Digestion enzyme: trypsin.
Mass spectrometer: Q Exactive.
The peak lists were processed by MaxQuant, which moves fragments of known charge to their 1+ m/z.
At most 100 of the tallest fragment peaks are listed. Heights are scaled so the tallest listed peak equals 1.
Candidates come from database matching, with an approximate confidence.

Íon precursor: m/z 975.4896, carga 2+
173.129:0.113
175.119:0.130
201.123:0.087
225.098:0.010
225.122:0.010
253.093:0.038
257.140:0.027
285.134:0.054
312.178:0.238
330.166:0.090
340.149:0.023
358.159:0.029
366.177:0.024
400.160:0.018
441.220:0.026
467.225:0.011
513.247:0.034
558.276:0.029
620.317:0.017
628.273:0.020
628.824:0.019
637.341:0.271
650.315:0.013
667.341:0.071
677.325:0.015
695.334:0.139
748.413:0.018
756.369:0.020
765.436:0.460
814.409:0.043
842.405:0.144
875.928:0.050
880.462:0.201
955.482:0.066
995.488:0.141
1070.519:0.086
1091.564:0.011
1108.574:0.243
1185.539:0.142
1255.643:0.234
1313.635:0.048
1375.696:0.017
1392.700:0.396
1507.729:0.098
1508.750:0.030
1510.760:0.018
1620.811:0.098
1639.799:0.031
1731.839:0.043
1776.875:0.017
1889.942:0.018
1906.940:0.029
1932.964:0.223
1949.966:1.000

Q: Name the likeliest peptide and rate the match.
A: TVELDHFLDDKPVEHR (almost certain, 99%)

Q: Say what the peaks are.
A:
mz,ion
175.119,y1
312.178,y2
441.220,y3
637.341,y5
765.436,y6
880.462,y7
995.488,y8
1108.574,y9
1255.643,y10
1392.700,y11
1507.729,y12
1620.811,y13
201.123,b2
330.166,b3
558.276,b5
695.334,b6
842.405,b7
955.482,b8
1070.519,b9
1185.539,b10
1313.635,b11
620.317,y5-NH3
748.413,y6-NH3
1731.839,y14-H2O
677.325,b6-H2O
173.129,a2
667.341,a6
814.409,a7
1949.966,prec
225.098,DH-CO internal
253.093,DH internal
257.140,HF-CO internal
285.134,HF internal
340.149,ELD-H2O internal
358.159,ELD internal
366.177,LDH internal
400.160,DHF internal
513.247,LDHF internal